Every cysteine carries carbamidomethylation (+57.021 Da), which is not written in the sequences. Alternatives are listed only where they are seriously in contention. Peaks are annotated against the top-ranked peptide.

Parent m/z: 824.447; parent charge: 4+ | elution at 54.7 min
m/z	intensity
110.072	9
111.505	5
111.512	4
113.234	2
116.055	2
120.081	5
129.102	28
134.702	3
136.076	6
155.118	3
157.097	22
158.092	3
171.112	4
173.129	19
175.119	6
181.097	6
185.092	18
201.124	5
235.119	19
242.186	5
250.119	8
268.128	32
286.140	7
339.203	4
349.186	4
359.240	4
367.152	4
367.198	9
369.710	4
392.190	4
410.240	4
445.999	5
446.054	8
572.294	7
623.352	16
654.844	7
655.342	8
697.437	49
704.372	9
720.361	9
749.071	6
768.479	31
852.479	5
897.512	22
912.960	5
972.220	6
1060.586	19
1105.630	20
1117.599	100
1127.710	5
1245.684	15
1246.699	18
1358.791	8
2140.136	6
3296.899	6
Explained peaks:
175.119	y1
359.240	y3
697.437	y6
768.479	y7
897.512	y8
1060.586	y9
1117.599	y10
1245.684	y11
623.352	y11 2+
1358.791	y12
1105.630	y19 2+
185.092	b2
286.140	b3
158.092	y1-NH3
268.128	b3-H2O
367.198	b4-H2O
157.097	a2
173.129	TV-CO internal
201.124	TV internal
235.119	HP internal
242.186	LK internal
339.203	PQI internal
349.186	KGY internal
410.240	APQI internal
110.072	immonium H
120.081	immonium F
136.076	immonium Y
Interpretation: SPTVEYISAHPHILFMLLKGYEAPQIALR, 90%
Share of listed intensity explained: 71%
Residues whose order the peaks leave open: S1-P2, V4-H10, P11-L17, P24-I26, A27-L28

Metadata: Biological source: Homo sapiens. Protein cleavage by trypsin. Method used for fragmentation: HCD.